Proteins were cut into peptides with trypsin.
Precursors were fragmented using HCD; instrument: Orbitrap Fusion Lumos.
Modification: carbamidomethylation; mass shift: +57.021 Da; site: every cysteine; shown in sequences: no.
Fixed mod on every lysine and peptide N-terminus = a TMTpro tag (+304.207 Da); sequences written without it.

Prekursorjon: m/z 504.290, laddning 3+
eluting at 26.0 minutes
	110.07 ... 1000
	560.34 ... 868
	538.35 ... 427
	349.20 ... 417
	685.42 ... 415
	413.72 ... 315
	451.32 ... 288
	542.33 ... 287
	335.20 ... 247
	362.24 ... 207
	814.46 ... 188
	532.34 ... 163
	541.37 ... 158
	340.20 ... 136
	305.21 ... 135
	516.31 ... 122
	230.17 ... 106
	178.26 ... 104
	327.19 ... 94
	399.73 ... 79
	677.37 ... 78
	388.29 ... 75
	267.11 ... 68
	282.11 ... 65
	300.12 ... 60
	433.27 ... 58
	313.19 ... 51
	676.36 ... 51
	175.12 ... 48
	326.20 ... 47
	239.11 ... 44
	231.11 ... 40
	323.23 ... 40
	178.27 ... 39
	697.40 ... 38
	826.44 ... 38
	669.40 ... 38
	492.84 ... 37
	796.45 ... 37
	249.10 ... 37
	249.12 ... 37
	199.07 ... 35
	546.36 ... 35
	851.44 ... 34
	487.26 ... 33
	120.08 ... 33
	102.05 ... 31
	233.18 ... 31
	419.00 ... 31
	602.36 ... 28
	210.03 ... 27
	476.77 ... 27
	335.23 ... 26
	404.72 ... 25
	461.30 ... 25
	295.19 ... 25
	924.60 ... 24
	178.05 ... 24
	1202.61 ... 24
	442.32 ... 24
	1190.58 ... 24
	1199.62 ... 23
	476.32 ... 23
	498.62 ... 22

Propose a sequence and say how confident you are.
GPTHEFSK
Assignment confidence: high

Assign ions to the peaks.
imm(E) 102.05
imm(H) 110.07
imm(F) 120.08
int TH 239.11
int HE-H2O 249.10
int HE 267.11
whole tag 305.21
b4-H2O^2 340.20
b4^2 349.20
b1 362.24
b5-H2O^2 404.72
b5^2 413.72
y1 451.32
b6^2 487.26
a3 532.34
y2 538.35
b3-H2O 542.33
b3 560.34
a4 669.40
y3 685.42
b4 697.40
y4-H2O 796.45
y4 814.46
b5 826.44